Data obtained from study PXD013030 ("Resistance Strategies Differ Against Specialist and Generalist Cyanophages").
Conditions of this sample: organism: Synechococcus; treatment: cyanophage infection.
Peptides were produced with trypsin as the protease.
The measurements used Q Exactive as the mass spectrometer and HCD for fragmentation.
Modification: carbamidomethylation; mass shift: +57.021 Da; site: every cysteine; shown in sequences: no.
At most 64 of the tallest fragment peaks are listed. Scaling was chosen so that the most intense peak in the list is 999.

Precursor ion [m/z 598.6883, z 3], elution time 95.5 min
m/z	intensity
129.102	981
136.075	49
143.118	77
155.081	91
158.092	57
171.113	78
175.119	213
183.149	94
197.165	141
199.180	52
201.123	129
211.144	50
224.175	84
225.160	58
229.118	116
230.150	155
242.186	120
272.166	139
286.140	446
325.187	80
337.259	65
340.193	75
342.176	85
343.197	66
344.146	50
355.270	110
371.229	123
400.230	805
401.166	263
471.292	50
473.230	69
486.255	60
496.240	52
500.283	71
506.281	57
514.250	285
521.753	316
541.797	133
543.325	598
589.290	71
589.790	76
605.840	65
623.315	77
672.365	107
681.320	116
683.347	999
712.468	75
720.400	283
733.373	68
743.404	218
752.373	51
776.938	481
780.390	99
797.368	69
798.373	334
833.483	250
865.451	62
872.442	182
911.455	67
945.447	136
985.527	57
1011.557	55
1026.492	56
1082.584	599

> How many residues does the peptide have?
It contains 17 residues.

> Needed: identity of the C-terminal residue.
Arginine, R.

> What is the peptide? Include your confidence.
* KLIGATKPLEAEPGTIR (0.99)

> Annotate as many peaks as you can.
175.119 is y1 | 543.325 is y5 | 272.166 is y5^2 | 672.365 is y6 | 743.404 is y7 | 872.442 is y8 | 985.527 is y9 | 1082.584 is y10 | 541.797 is y10^2 | 605.840 is y11^2 | 720.400 is y14^2 | 776.938 is y15^2 | 833.483 is y16^2 | 242.186 is b2 | 355.270 is b3 | 712.468 is b7 | 158.092 is y1-17 | 224.175 is b2-18 | 225.160 is b2-17 | 337.259 is b3-18 | 343.197 is IGAT internal

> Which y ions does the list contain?
y1, y5, y6, y7, y8, y9, y10, y11, y14, y15 and y16.

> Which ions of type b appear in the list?
b2, b3 and b7.

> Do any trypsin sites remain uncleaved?
Cleavage was missed after K1, for a total of 1.

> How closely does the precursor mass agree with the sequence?
Calc. m/z 598.6876, error +1.1 ppm.